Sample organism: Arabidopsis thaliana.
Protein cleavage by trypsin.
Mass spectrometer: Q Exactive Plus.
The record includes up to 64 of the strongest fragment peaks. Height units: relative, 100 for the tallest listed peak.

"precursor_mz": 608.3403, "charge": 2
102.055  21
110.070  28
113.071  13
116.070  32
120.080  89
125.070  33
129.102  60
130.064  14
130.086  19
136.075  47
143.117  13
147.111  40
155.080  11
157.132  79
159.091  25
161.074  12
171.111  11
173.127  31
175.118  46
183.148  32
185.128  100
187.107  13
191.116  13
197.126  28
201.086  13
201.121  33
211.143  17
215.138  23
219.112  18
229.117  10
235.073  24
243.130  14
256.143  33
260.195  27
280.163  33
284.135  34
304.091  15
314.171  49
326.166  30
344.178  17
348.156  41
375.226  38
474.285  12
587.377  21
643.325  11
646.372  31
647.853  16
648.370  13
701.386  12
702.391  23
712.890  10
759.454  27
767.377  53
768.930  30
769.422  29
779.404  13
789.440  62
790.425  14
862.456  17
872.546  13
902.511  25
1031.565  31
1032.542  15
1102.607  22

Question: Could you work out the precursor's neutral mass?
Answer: The neutral mass is 1214.666 Da, from (m/z − 1.00728) × 2.

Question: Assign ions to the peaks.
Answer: 102.055 -> Imm-E | 129.102 -> y1-H2O | 130.086 -> y1-NH3 | 147.111 -> y1 | 157.132 -> a2 | 185.128 -> b2 | 260.195 -> y2 | 314.171 -> b3 | 375.226 -> y3 | 474.285 -> y4 | 587.377 -> y5 | 702.391 -> y6 | 789.440 -> y7 | 902.511 -> y8 | 1031.565 -> y9 | 1102.607 -> y10

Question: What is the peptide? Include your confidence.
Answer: LAEISDLVDLK (probable, 90%)

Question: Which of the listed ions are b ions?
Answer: b2 and b3.

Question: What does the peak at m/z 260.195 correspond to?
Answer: m/z 260.195 is due to y2, that is, the last 2 residues (LK), charge 1+.

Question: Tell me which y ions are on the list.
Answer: y1, y2, y3, y4, y5, y6, y7, y8, y9 and y10.

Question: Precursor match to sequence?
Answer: We calculate m/z 608.3452, so the error is -8.0 ppm.